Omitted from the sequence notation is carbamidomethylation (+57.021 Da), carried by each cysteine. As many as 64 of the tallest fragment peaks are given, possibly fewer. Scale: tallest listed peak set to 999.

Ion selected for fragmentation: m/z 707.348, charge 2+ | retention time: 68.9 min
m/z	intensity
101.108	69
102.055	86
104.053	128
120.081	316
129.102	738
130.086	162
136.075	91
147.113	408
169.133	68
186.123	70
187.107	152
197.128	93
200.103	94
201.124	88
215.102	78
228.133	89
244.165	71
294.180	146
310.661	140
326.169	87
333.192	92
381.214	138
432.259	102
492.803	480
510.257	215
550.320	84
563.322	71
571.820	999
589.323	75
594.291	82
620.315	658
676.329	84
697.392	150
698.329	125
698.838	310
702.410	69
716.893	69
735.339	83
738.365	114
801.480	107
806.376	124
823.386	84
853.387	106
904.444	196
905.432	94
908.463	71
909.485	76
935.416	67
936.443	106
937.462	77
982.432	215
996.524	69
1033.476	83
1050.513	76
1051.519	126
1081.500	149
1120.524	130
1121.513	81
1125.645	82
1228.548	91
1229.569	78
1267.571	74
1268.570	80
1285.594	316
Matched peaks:
147.113 y1 +K
294.180 y2 +F
381.214 y3 +S
510.257 y4 +E
738.365 y6 +LD
853.387 y7 +D
982.432 y8 +E
1081.500 y9 +V
1285.594 y11 +GF
186.123 b2 +KG
333.192 b3 +F
432.259 b4 +V
676.329 b6 +ED
904.444 b8 +LD
1033.476 b9 +E
1120.524 b10 +S
1267.571 b11 +F
129.102 y1-H2O
130.086 y1-NH3
1268.570 y11-NH3
101.108 a1
698.838 precursor-NH3++
102.055 immonium E
120.081 immonium F
Assignment: KGFVEDLDESFK
Certainty: secure
Mods: none
Theoretical neutral mass: 1412.6824 Da
Taxon: Homo sapiens
Precursor neutral mass: 1412.681 Da

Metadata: Organism: Homo sapiens. Experimental condition: strain: U2OS; treatment: hydroxyurea; time: 24 h; extract: His10-SUMO-2 conjugate purification (denaturing). Fragmentation: HCD.